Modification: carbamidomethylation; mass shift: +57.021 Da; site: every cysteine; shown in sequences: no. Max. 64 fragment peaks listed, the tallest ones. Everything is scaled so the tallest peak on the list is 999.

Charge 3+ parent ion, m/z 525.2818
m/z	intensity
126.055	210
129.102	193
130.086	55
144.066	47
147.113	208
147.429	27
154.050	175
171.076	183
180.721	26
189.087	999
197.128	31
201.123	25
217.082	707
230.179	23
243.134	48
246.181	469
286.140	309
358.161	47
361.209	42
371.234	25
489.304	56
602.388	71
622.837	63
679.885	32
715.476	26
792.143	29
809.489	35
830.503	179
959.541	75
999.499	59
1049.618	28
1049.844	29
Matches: {"SELGDLEDLLKDVK": "confident"}
Molecular formula: C68H116N16O26; Share of listed intensity explained: 78%; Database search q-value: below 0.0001; Source protein: Uncharacterized protein (NVIE_010770, A0A060HF91); Precursor neutral mass: 1572.824 Da
Identified fragments: 129.102 y1-H2O, 130.086 y1-NH3, 147.113 y1, 189.087 a2, 217.082 b2, 243.134 EL internal, 246.181 y2, 286.140 LGD internal, 358.161 DLE internal, 361.209 y3, 489.304 y4, 602.388 y5, 622.837 y11²⁺, 715.476 y6, 830.503 y7, 959.541 y8

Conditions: The sample was taken from Nitrososphaera viennensis EN76. Sample details: strain: EN76; material: cells; treatment: copper limitation (TETA chelator); time: 13 days; extract: TRIzol protein extract. Proteolysis was carried out with trypsin. Note that the instrument was Q Exactive Plus. Note that fragments of known charge are reported as if singly charged.